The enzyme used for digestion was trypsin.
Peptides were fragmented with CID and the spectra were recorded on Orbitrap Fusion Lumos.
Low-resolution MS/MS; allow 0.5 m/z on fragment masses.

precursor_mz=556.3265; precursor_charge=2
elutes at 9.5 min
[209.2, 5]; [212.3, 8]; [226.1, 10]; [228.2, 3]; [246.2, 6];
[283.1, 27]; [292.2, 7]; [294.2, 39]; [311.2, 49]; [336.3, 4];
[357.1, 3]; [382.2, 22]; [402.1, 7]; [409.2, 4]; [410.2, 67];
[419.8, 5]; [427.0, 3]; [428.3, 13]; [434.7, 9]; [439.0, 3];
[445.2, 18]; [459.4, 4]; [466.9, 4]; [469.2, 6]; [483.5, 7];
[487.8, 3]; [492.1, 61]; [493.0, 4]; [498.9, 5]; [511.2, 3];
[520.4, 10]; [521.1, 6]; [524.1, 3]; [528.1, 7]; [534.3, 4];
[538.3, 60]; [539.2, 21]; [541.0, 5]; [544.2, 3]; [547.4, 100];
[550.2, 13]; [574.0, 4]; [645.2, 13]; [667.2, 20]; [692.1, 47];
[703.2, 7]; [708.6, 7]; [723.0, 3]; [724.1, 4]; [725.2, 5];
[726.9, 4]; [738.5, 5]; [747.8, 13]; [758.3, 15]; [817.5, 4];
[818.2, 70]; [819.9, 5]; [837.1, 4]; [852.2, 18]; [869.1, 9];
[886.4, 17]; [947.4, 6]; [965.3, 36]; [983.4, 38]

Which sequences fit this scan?
KPQIAEANIK (confident)

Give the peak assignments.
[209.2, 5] none; [212.3, 8] none; [226.1, 10] b2; [228.2, 3] none; [246.2, 6] none;
[283.1, 27] none; [292.2, 7] none; [294.2, 39] none; [311.2, 49] none; [336.3, 4] none;
[357.1, 3] y3-NH3; [382.2, 22] none; [402.1, 7] none; [409.2, 4] none; [410.2, 67] none;
[419.8, 5] none; [427.0, 3] none; [428.3, 13] y4-NH3; [434.7, 9] y8-H2O²⁺; [439.0, 3] none;
[445.2, 18] y4; [459.4, 4] none; [466.9, 4] none; [469.2, 6] none; [483.5, 7] none;
[487.8, 3] none; [492.1, 61] y9²⁺; [493.0, 4] none; [498.9, 5] none; [511.2, 3] none;
[520.4, 10] none; [521.1, 6] none; [524.1, 3] none; [528.1, 7] none; [534.3, 4] none;
[538.3, 60] b5; [539.2, 21] b5 isotope; [541.0, 5] none; [544.2, 3] none; [547.4, 100] parent-H2O²⁺;
[550.2, 13] none; [574.0, 4] y5; [645.2, 13] y6; [667.2, 20] b6; [692.1, 47] none;
[703.2, 7] none; [708.6, 7] none; [723.0, 3] none; [724.1, 4] none; [725.2, 5] none;
[726.9, 4] none; [738.5, 5] b7; [747.8, 13] none; [758.3, 15] y7; [817.5, 4] none;
[818.2, 70] none; [819.9, 5] none; [837.1, 4] none; [852.2, 18] b8; [869.1, 9] none;
[886.4, 17] y8; [947.4, 6] b9-H2O; [965.3, 36] b9; [983.4, 38] y9

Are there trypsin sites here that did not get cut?
No missed cleavages.

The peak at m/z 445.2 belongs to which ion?
m/z 445.2 is identified as y4, representing the last 4 residues (ANIK), charge 1+.

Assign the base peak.
The annotation at m/z 547.4 is parent-H2O²⁺, which stands for the whole peptide after loss of water.

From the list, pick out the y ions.
y4, y5, y6, y7, y8 and y9.